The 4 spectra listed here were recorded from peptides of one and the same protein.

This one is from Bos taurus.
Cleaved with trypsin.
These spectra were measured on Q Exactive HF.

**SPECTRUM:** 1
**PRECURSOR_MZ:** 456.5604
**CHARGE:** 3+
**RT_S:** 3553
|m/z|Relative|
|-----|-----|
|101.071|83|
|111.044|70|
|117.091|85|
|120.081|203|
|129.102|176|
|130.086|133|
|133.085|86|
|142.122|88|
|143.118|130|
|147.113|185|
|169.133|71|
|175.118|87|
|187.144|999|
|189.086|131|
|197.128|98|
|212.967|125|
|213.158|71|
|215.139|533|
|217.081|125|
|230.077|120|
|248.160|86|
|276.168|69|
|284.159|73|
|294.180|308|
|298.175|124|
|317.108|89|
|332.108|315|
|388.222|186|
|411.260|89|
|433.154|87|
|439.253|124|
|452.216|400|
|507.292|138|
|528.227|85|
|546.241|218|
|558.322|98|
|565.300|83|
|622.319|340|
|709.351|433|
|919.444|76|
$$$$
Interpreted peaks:
147.113: y1
294.180: y2
197.128: y3(2+)
507.292: y4
622.319: y5
709.351: y6
215.139: b2
546.241: b5
129.102: y1-H2O
130.086: y1-NH3
276.168: y2-H2O
919.444: y8-H2O
284.159: b3-H2O
528.227: b5-H2O
187.144: a2
189.086: TS internal
217.081: SE internal
230.077: DN internal
317.108: SDN internal
332.108: SED internal
433.154: TSED internal
120.081: immonium F
Proposed sequence: LTSEDLSDNVFK [high]

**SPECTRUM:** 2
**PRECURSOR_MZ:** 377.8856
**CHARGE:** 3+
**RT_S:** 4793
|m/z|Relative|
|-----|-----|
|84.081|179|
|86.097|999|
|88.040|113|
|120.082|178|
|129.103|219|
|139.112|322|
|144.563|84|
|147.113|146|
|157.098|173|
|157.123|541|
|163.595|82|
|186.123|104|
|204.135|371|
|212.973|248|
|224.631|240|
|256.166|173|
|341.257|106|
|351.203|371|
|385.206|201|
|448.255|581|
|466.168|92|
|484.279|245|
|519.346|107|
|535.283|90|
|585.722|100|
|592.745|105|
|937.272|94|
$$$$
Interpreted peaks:
147.113: y1
204.135: y2
351.203: y3
448.255: y4
224.631: y4(2+)
535.283: y5
157.098: b2
256.166: b3
484.279: b5
186.123: y2-H2O
129.103: a2
385.206: GVID internal
84.081: immonium K-NH3
86.097: immonium L/I
88.040: immonium D
120.082: immonium F
Proposed sequence: VGVIDLSPFGK [high]

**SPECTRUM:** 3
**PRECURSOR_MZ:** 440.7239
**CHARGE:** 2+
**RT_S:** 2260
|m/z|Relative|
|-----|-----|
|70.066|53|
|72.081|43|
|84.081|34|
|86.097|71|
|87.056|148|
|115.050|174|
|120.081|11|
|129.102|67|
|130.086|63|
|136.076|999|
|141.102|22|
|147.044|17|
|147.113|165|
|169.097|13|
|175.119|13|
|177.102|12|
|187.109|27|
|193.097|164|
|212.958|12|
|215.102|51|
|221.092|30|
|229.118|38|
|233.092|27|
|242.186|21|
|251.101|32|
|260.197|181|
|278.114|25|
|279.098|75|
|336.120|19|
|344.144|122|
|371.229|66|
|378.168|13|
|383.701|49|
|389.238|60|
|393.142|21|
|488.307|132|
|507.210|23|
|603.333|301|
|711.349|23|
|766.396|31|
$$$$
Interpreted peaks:
147.113: y1
260.197: y2
389.238: y3
488.307: y4
603.333: y5
766.396: y6
383.701: y6(2+)
115.050: b2
278.114: b3
393.142: b4
129.102: y1-H2O
130.086: y1-NH3
242.186: y2-H2O
371.229: y3-H2O
87.056: a2
187.109: DV-CO internal
193.097: GY-CO internal
215.102: DV internal
221.092: GY internal
229.118: VE internal
251.101: YD-CO internal
279.098: YD internal
336.120: GYD internal
344.144: DVE internal
378.168: YDV internal
507.210: YDVE internal
72.081: immonium V
84.081: immonium K-NH3
86.097: immonium L/I
136.076: immonium Y
Proposed sequence: GGYDVEIK [high]

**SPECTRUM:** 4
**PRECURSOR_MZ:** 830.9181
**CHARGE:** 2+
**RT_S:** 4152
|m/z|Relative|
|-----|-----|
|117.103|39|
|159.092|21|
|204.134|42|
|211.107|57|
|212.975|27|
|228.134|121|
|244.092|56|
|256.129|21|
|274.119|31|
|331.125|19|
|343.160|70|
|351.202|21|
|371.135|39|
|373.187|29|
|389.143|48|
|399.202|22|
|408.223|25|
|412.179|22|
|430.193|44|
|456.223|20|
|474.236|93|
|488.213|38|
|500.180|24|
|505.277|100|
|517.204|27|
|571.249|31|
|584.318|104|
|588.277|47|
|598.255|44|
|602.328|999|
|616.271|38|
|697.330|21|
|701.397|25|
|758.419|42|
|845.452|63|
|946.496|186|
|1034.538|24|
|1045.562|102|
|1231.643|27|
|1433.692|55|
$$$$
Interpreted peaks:
204.134: y2
351.202: y3
408.223: y4
505.277: y5
602.328: y6
701.397: y7
758.419: y8
845.452: y9
946.496: y10
1045.562: y11
1231.643: y12
1433.692: y14
228.134: b2
343.160: b3
430.193: b4
616.271: b5
211.107: b2-NH3
412.179: b4-H2O
598.255: b5-H2O
697.330: b6-H2O
588.277: a5
244.092: QD internal
274.119: SW internal
331.125: QDS internal
371.135: DSW-H2O internal
373.187: SWV internal
389.143: DSW internal
399.202: PPGF internal
456.223: PPGFG internal
474.236: SWVT internal
488.213: DSWV internal
517.204: QDSW internal
159.092: immonium W
Proposed sequence: VQDSWVTSGVPPGFGK [high]

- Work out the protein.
  Dimethylglycine dehydrogenase (DMGDH, F1MDJ6).

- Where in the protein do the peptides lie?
  VQDSWVTSGVPPGFGK (320-335), VGVIDLSPFGK (529-539), GGYDVEIK (614-621), LTSEDLSDNVFK (644-655).

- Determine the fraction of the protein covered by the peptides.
  47 of 899 residues, which is 5%.